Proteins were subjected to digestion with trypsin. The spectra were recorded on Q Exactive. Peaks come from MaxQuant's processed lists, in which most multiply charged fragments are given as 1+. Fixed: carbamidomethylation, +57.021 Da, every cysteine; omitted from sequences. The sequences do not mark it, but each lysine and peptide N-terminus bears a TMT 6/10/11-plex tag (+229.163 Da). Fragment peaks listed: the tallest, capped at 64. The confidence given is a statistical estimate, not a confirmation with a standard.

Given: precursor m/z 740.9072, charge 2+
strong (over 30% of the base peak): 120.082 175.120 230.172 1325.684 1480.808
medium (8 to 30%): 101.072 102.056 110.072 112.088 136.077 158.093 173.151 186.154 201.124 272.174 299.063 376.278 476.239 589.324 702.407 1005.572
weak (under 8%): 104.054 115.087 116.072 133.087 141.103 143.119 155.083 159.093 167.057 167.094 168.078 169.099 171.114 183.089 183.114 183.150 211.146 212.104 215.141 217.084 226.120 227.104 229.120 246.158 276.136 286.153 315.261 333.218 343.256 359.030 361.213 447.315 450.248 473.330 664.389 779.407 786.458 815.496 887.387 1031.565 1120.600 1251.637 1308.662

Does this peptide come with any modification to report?
No reportable modification.

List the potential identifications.
MDLILSEFQR, confident, 99%

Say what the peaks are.
immonium Q = 101.072; immonium E = 102.056; immonium M = 104.054; immonium R-NH3 = 112.088; immonium F = 120.082; y1-NH3+ = 158.093; y1+ = 175.120; tag ion = 230.172; y2-NH3+ = 286.153; a1+ = 333.218; b1+ = 361.213; y3+ = 450.248; b2+ = 476.239; b3+ = 589.324; b4+ = 702.407; y6+ = 779.407; b5+ = 815.496; y8+ = 1005.572; b7+ = 1031.565; y9+ = 1120.600; precursor+ = 1480.808